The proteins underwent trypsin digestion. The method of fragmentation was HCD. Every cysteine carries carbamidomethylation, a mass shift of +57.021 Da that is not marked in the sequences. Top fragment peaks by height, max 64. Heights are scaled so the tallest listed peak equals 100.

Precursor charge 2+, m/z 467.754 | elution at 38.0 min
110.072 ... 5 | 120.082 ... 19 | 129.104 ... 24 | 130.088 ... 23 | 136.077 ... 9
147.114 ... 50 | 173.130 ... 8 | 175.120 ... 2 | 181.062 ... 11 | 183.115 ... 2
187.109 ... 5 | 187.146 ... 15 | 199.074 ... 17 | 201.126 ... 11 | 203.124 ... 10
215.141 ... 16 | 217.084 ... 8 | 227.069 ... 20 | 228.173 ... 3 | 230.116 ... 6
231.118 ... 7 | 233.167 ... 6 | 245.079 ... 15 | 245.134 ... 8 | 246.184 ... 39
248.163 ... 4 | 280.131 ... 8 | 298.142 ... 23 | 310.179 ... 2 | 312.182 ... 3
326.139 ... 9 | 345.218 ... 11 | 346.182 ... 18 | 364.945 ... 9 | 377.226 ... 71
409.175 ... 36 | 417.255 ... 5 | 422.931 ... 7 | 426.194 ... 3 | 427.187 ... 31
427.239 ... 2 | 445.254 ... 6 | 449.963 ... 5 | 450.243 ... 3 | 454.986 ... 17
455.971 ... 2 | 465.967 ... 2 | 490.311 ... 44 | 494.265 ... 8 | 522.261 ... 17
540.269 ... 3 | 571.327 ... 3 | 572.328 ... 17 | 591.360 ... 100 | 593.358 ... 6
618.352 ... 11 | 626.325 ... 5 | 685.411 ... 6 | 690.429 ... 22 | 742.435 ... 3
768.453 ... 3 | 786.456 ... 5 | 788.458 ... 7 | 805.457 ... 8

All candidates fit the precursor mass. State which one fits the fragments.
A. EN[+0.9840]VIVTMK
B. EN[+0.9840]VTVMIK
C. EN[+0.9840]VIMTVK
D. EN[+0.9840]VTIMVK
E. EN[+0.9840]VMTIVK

D (EN[+0.9840]VTIMVK). How many b and y ions does each candidate match? 5 for A, 6 for B, 6 for C, 8 for D and 6 for E.

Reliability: 99%
Marked peaks: y5 591.360; y3 377.226; y1 147.114; y4 490.311; y2 246.184; b4-H2O 427.187; y1-H2O 129.104; y1-NH3 130.088; y6 690.429; b2-H2O 227.069; int(TIM) 346.182; int(TI) 215.141; b2 245.079; int(TI-CO) 187.146; int(VT) 201.126; int(MV-CO) 203.124; b3-H2O 326.139; y7 805.457; int(IM) 245.134; int(VT-CO) 173.130; a2 217.084; int(MV) 231.118; int(VTIM) 445.254; b5-H2O 540.269; y2-H2O 228.173; int(VT-H2O) 183.115